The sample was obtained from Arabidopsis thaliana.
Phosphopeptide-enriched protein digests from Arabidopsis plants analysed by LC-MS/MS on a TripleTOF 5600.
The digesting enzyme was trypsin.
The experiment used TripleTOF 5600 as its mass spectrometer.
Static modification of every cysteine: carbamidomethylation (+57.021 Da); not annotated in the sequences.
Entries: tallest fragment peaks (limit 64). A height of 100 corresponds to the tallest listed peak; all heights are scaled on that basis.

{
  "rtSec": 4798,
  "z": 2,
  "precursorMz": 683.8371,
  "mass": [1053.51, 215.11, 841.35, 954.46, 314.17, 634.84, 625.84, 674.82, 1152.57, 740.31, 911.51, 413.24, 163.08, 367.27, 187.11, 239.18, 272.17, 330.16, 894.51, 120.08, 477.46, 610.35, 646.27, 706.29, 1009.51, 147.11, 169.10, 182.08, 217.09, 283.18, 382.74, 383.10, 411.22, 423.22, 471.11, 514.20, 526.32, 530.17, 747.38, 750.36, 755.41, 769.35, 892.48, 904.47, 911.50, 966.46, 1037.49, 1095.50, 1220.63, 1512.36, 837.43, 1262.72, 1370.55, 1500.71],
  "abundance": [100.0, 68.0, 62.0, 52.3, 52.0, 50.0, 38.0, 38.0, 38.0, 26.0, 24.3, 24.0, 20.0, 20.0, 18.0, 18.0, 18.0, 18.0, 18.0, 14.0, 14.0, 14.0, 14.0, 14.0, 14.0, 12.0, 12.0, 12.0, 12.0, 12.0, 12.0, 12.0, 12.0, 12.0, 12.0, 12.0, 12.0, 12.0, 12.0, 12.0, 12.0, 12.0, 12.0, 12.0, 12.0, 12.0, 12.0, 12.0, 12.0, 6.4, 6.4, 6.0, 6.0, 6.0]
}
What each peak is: 147.11 = y1 +K; 423.22 = y3 +FE; 740.31 = y6 +DDS; 841.35 = y7 +T; 954.46 = y8 +L; 1053.51 = y9 +V; 1152.57 = y10 +V; 215.11 = b2 +DV; 314.17 = b3 +V; 413.24 = b4 +V; 526.32 = b5 +L; 187.11 = a2; 674.82 = parent-H2O++; 217.09 = TD internal; 330.16 = LTD internal
Top hit: DVVVLTDDSFEK - 0.99
Monoisotopic mass: 1365.6664 Da | Error: -4.9 ppm | Intensity explained: 49% | Bonds covered: 7 of 11 | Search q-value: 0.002 | Cleavage: one end was not made by the enzyme | Order taken from the database: D1-V2, D7-S9, F10-E11